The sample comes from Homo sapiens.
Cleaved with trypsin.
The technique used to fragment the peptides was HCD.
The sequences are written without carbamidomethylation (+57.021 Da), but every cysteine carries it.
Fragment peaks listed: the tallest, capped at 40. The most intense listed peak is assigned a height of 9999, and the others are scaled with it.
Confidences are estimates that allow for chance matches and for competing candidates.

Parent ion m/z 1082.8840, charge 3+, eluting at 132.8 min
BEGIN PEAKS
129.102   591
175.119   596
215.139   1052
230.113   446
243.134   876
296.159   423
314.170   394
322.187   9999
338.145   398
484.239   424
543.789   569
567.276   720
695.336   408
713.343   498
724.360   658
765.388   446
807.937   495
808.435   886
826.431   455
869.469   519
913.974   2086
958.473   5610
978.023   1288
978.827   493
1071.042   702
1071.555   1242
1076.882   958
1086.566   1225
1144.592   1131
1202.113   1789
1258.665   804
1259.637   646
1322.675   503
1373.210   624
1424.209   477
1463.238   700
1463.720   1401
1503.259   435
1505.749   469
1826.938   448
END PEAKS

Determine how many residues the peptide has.
Number of residues: 28.

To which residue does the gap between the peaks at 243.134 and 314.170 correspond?
The interval measures 71.036 and matches alanine (A), residue mass 71.037.

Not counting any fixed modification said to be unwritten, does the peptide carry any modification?
Negative.

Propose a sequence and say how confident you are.
ELASTTQIDFWKPDSVTQIKPHSTVDFR [99%]

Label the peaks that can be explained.
322.187 -> y2, 958.473 -> y8, 913.974 -> y16^2, 1202.113 -> y20^2, 978.023 -> y17^2, 1086.566 -> y9, 1144.592 -> y19^2, 215.139 -> a2, 1076.882 -> prec-18^3, 808.435 -> y14^2 M+1, 243.134 -> b2, 1258.665 -> y21^2, 1463.238 -> b26^2, 724.360 -> y6, 1373.210 -> y23^2, 175.119 -> y1, 543.789 -> y9^2, 1322.675 -> y22^2, 713.343 -> b7-18, 807.937 -> y14^2, 826.431 -> b8-18, 1826.938 -> y16, 230.113 -> internal TQ, 484.239 -> b5-18, 296.159 -> b3-18, 314.170 -> b3

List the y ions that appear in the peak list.
y1, y2, y6, y8, y9, y14, y16, y17, y19, y20, y21, y22 and y23.